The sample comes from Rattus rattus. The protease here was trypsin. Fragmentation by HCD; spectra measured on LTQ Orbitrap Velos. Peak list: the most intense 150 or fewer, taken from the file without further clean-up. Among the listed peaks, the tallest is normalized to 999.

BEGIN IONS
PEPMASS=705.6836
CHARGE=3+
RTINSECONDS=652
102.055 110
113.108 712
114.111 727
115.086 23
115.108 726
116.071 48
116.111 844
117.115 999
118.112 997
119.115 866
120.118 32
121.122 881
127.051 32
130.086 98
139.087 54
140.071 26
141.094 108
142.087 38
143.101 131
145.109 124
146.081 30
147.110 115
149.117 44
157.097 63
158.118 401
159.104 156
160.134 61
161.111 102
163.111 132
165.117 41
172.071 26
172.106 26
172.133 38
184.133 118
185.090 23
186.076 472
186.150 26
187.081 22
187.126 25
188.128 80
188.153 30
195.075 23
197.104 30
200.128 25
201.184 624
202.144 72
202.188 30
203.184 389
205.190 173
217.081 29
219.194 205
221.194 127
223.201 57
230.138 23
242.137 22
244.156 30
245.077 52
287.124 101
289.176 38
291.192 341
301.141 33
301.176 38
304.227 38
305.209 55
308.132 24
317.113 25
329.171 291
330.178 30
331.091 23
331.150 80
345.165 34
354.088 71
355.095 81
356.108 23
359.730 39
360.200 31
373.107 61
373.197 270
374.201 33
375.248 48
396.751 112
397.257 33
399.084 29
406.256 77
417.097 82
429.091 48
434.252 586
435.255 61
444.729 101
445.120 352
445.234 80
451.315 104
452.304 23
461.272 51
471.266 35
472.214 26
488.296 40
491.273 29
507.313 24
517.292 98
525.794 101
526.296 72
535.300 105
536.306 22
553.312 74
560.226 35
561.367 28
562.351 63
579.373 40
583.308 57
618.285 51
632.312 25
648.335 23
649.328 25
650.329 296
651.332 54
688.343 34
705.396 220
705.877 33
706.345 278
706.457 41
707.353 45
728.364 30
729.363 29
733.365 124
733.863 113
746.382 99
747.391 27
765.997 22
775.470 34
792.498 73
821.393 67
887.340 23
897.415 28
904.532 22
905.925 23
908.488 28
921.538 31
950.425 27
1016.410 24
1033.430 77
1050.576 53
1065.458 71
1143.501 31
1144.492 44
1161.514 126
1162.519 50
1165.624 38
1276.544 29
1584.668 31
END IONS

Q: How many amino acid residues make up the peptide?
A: Number of residues: 13.

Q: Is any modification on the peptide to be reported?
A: Yes. Modification(s): an iTRAQ 8-plex tag on the N-terminus, deamidation on N3 and an iTRAQ 8-plex tag on K13.

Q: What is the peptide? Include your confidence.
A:
#1 (itraq8)-ETN(deam)GNEDEEGRQK(itraq8) (secure, 98%)

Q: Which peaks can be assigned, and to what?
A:
ion	m/z
imm. E	102.055
reporter ion	113.108
reporter ion	114.111
reporter ion	115.108
reporter ion	116.111
reporter ion	117.115
reporter ion	118.112
reporter ion	119.115
reporter ion	120.118
reporter ion	121.122
cleaved tag	305.209
y3-NH3(2+)	359.730
y4(2+)	396.751
y4(2+) isotope	397.257
a1	406.256
b1	434.252
b1 isotope	435.255
y1	451.315
y5(2+)	461.272
EEGR internal	472.214
a2	507.313
b2-H2O	517.292
y6(2+)	525.794
y6(2+) isotope	526.296
b2	535.300
b2 isotope	536.306
y2-H2O	561.367
y2-NH3	562.351
y2	579.373
y7(2+)	583.308
b3-H2O	632.312
b3	650.329
b3 isotope	651.332
y10(2+)	733.365
y10(2+) isotope	733.863
y4-NH3	775.470
y4	792.498
b5	821.393
y5	921.538
b6	950.425
y6	1050.576
b7	1065.458
y7	1165.624